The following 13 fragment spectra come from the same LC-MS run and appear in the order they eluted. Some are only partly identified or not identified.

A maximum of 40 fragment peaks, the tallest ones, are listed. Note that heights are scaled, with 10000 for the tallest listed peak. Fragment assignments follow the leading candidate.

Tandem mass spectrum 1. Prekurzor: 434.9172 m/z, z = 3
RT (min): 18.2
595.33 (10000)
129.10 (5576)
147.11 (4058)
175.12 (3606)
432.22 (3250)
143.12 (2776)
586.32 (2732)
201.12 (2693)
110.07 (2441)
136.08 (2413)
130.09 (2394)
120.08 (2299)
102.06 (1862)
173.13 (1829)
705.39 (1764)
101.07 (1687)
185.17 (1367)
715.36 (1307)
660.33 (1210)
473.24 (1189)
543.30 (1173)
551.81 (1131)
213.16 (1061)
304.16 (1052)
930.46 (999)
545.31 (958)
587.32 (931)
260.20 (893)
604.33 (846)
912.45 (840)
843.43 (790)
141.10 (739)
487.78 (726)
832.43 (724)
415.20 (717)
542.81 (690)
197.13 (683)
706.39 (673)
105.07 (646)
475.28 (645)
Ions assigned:
- 595.33: y10^2
- 129.10: y1-H2O
- 147.11: y1
- 586.32: b5
- 201.12: b2
- 130.09: y1-NH3
- 102.06: imm E
- 173.13: a2
- 101.07: imm Q
- 543.30: y9-NH3^2
- 551.81: y9^2
- 260.20: y2
- 604.33: y5
- 487.78: y8^2
- 832.43: y7
- 542.81: y9-H2O^2
Top hit: ISQK[Methyl]DIEQSIK (prob. 85%)
Explained intensity: 53%
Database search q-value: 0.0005

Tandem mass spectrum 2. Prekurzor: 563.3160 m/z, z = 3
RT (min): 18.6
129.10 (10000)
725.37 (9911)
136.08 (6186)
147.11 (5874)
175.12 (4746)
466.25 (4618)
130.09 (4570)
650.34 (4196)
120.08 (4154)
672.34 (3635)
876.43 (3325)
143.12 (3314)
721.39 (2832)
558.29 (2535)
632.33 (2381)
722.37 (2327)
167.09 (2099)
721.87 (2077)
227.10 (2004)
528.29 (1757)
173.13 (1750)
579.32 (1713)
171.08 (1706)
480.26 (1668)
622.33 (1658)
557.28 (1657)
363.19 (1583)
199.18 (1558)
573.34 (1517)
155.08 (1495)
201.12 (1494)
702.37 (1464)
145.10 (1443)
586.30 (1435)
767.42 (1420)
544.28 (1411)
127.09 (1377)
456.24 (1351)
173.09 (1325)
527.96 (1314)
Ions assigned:
- 129.10: y1-H2O
- 147.11: y1
- 130.09: y1-NH3
- 672.34: b13^2
- 721.39: b7
- 558.29: b11^2
- 722.37: b14^2 iso1
- 721.87: b14^2
- 173.13: y3^2
- 579.32: b5
- 480.26: b4
- 155.08: b2-H2O
- 145.10: a2
- 173.09: b2
Top hit: TALH[Carbamidomethyl]VAAAEGHVEVVK (prob. 70%)

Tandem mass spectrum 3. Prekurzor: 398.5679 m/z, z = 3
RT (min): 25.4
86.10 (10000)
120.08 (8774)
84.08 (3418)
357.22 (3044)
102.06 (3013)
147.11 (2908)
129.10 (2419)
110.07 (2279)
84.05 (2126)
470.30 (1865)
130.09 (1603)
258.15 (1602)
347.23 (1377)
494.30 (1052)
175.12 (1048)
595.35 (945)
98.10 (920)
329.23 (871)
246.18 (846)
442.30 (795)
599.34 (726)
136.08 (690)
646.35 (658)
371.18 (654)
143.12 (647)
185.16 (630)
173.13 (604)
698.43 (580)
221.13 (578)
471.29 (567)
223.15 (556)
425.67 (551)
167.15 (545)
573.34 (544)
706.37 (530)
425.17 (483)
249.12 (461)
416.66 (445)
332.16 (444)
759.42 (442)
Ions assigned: no assignments
Top hit: unknown

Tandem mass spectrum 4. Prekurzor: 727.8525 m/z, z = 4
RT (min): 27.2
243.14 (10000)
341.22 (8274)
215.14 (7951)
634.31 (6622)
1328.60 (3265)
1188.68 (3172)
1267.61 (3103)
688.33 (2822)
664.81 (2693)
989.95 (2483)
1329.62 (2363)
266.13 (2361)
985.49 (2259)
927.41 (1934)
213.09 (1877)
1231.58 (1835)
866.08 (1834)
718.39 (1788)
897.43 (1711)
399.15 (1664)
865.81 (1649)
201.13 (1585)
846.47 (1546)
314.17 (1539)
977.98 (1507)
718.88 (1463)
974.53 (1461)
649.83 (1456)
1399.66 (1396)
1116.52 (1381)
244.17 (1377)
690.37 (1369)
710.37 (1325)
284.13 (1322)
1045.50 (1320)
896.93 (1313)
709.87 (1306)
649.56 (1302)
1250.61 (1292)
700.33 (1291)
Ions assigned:
- 243.14: b2
- 341.22: y3
- 215.14: a2
- 634.31: y11^2
- 1267.61: y11
- 266.13: internal QH
- 985.49: y8
- 213.09: internal PD
- 399.15: internal PDAD
- 314.17: b3
- 977.98: y17^2
- 244.17: y2
- 284.13: internal APD
- 649.56: y23^4
- 1250.61: b12
Top hit: LEAPDADELPK[Methyl]GEFDPGQDTYQHPPK (prob. 20%); else LEAPDADELPKGE[Methyl]FDPGQDTYQHPPK (prob. 10%); else LEAPDADELPKGEFD[Methyl]PGQDTYQHPPK (prob. 5%)
Too few site-determining ions to place the modification firmly.

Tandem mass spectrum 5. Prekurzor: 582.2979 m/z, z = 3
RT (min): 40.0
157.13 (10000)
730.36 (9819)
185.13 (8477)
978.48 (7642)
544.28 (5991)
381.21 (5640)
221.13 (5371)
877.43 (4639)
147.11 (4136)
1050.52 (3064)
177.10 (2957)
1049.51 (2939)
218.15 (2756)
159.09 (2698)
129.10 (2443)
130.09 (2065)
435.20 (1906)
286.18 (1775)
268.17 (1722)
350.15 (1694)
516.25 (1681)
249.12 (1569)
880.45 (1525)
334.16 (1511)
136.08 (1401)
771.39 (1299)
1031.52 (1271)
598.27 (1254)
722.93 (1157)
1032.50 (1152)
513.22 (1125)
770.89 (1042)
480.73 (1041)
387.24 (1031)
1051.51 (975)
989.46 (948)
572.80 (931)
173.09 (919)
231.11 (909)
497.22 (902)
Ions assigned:
- 730.36: y6
- 147.11: y1
- 177.10: a2
- 129.10: y1-H2O
- 130.09: y1-NH3
- 771.39: y12^2 iso1
- 770.89: y12^2
Top hit: GFC[Carbamidomethyl]FITFK[Methyl]EEEPVK (prob. 35%)

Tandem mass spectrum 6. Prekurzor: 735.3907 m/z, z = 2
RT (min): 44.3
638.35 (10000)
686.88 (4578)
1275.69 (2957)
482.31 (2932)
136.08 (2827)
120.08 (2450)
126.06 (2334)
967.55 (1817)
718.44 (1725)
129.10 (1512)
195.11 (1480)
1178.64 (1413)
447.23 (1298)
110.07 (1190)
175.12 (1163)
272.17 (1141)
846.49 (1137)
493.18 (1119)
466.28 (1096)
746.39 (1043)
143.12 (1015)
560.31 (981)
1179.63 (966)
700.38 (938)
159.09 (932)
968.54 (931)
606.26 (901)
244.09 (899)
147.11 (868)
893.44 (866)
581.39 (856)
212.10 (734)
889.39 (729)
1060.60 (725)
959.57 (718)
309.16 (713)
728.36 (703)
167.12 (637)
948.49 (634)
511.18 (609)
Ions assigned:
- 482.31: y4
- 136.08: imm Y
- 718.44: y6
- 110.07: imm H
- 175.12: y1
- 272.17: y2
- 846.49: y7
- 493.18: b4-H2O
- 606.26: b5-H2O
- 581.39: y5
- 889.39: b7
- 959.57: y8
- 511.18: b4
Top hit: [Formyl]-MSYTLQHVPIPR (prob. 85%)
Explained intensity: 28%
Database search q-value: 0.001

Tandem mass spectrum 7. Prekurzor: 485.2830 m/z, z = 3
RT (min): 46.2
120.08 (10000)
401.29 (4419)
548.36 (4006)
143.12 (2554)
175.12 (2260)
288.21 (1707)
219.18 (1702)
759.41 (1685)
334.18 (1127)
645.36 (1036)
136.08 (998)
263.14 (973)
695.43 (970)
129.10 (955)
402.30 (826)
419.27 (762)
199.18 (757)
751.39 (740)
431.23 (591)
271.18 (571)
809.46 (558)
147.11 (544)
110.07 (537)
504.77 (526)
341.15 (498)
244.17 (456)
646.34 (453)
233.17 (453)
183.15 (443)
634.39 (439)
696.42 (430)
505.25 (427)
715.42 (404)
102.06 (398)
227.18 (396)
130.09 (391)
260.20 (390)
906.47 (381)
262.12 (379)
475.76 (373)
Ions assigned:
- 120.08: imm F
- 401.29: y3
- 548.36: y4
- 175.12: y1
- 288.21: y2
- 759.41: b6
- 645.36: b5
- 136.08: imm Y
- 695.43: y5
- 419.27: b3
- 199.18: internal LL-CO
- 271.18: y2-NH3
- 809.46: y6
- 341.15: internal PEN
- 102.06: imm E
- 227.18: internal LL
- 906.47: b7
- 262.12: internal NF
Top hit: IK[Methyl]YPENFFLLR (prob. 85%)
Explained intensity: 67%
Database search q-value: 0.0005

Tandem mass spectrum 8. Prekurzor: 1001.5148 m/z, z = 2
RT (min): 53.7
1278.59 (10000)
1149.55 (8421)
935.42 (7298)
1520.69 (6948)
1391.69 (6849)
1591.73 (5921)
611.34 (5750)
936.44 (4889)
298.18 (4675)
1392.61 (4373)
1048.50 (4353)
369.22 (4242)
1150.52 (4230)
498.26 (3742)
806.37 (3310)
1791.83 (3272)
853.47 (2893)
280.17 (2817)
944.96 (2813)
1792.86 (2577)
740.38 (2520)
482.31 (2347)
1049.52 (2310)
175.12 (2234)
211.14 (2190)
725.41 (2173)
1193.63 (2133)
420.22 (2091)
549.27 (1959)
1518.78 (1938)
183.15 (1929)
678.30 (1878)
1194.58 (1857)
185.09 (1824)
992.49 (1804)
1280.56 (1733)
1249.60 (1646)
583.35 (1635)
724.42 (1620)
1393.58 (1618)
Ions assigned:
- 1278.59: y11
- 1149.55: y10
- 935.42: y8
- 1520.69: y13
- 1391.69: y12
- 1591.73: y14
- 611.34: b6
- 936.44: y17-NH3^2
- 298.18: b3
- 1048.50: y9
- 369.22: internal PSLA
- 498.26: internal PSLAE
- 806.37: y7
- 1791.83: y16
- 853.47: b8
- 280.17: b3-H2O
- 944.96: y17^2
- 482.31: b5
- 175.12: y1
- 211.14: b2
- 420.22: y4
- 549.27: y5
- 183.15: a2
- 678.30: y6
- 185.09: internal PS
- 992.49: parent-H2O^2
- 724.42: b7
Top hit: IPSLAELETIEQEEASSR (prob. 99%)
Explained intensity: 78%
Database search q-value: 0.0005

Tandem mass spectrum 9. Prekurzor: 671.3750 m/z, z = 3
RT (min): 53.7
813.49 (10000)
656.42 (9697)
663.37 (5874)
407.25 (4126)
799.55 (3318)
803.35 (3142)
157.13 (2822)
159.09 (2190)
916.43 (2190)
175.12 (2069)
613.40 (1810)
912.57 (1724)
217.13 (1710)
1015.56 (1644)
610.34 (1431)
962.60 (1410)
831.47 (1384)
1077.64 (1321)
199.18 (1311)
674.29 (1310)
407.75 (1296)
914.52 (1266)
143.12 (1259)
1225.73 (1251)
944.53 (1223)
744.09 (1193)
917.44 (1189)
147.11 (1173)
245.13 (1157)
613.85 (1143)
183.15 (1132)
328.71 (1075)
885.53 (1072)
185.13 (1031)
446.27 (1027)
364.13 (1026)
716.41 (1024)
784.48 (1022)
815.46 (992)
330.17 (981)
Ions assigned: no assignments
Top hit: no reliable match

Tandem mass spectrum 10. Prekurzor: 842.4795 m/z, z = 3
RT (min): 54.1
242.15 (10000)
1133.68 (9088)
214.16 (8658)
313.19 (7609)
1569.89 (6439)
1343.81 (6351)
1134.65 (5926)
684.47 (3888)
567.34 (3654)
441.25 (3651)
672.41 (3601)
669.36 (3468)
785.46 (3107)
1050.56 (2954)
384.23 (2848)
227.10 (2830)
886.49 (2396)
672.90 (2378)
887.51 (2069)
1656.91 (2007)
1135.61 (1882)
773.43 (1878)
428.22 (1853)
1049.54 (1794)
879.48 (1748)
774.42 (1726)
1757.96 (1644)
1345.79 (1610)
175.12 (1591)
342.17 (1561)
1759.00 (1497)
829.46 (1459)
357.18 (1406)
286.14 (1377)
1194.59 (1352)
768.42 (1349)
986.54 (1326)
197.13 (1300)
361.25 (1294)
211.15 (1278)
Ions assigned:
- 242.15: b2
- 1133.68: y10
- 214.16: a2
- 313.19: b3
- 1569.89: y14
- 1343.81: y12
- 684.47: y6
- 567.34: y10^2
- 441.25: b5
- 672.41: y12^2
- 669.36: b7
- 785.46: y14^2
- 384.23: b4
- 227.10: internal PE
- 1656.91: y15
- 879.48: y16^2
- 1757.96: y16
- 357.18: internal AGLD
- 286.14: internal GLD
- 768.42: b8
- 986.54: y18^2
- 361.25: y3
- 211.15: internal PL
Top hit: [Carbamidomethyl]-IAAAGLDVTSPEPLPTNHPLLTLK (prob. 75%)

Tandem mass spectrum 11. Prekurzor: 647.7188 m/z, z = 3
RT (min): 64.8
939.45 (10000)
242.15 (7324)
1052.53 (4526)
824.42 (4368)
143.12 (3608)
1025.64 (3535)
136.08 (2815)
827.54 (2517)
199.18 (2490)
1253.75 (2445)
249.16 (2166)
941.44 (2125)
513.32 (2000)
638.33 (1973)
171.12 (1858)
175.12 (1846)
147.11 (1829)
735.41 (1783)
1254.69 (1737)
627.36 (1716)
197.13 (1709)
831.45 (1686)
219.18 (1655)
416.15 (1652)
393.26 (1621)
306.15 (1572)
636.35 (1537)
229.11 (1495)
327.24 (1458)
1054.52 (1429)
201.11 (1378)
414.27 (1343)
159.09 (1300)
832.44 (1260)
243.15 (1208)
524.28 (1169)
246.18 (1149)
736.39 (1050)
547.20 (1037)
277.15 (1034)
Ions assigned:
- 143.12: a2
- 1025.64: y10
- 827.54: y8
- 1253.75: y12
- 513.32: y10^2
- 171.12: b2
- 147.11: y1
- 627.36: y12^2
- 306.15: internal SAF
- 414.27: y8^2
Top hit: GISAFLVPMPTPGLTLGK[Methyl]K (prob. 30%); else GISAFLVPMPTPGLTLGKK[Methyl] (prob. 5%)
Too few site-determining ions to place the modification firmly.

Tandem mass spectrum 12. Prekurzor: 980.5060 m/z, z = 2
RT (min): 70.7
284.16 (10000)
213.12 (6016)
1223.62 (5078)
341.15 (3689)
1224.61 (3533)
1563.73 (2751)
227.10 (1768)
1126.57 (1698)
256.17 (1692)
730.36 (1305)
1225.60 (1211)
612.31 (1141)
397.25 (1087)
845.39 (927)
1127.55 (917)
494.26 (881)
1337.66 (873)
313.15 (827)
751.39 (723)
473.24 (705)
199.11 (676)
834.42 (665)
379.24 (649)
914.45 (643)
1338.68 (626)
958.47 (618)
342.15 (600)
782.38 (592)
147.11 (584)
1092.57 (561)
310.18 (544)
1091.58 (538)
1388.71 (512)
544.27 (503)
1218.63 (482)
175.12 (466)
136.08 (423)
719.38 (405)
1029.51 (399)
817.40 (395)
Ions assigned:
- 284.16: b3
- 213.12: b2
- 1223.62: y10
- 341.15: internal PEN
- 227.10: internal PE
- 1126.57: y9
- 256.17: a3
- 730.36: y5
- 612.31: y10^2
- 397.25: b4
- 845.39: y6
- 494.26: internal PPAID
- 1337.66: y11
- 473.24: y3
- 199.11: internal PE-CO
- 379.24: b4-H2O
- 958.47: y7
- 782.38: y13^2
- 147.11: y1
- 310.18: y2
- 544.27: y4
- 136.08: imm Y
- 719.38: b7-H2O
- 1029.51: y8
- 817.40: b8-NH3
Top hit: [Formyl]-LAALPENPPAIDWAYYK (prob. 85%)
Explained intensity: 74%
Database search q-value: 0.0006

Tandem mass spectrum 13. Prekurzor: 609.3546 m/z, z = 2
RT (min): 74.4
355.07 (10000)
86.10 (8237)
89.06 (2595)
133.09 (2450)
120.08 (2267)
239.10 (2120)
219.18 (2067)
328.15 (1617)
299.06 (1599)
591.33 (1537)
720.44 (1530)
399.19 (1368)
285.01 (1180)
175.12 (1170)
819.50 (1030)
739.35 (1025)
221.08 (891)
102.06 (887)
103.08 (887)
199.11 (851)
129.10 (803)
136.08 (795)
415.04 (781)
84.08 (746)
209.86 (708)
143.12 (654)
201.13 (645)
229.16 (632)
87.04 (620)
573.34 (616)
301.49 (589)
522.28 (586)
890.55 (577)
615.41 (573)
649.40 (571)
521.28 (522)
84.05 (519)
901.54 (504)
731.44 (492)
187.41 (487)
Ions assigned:
- 86.10: imm L/I
- 120.08: imm F
- 328.15: b3
- 720.44: y6
- 399.19: b4
- 175.12: y1
- 819.50: y7
- 102.06: imm E
- 199.11: b2
- 890.55: y8
- 649.40: y5
- 84.05: imm E-H2O
Top hit: [Formyl]-VAEAVATFLIR (prob. 90%)
Explained intensity: 36%
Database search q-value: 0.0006

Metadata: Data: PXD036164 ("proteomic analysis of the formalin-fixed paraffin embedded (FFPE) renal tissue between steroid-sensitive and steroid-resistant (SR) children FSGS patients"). The sample analysed here came from Homo sapiens. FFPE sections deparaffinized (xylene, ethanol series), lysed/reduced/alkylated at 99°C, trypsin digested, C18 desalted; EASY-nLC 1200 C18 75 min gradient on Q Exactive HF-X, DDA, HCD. Recorded for this sample: material: kidney biopsy, formalin-fixed paraffin-embedded; clinical group: focal segmental glomerulosclerosis (children). Enzyme used for proteolysis: trypsin. Precursors were fragmented using HCD.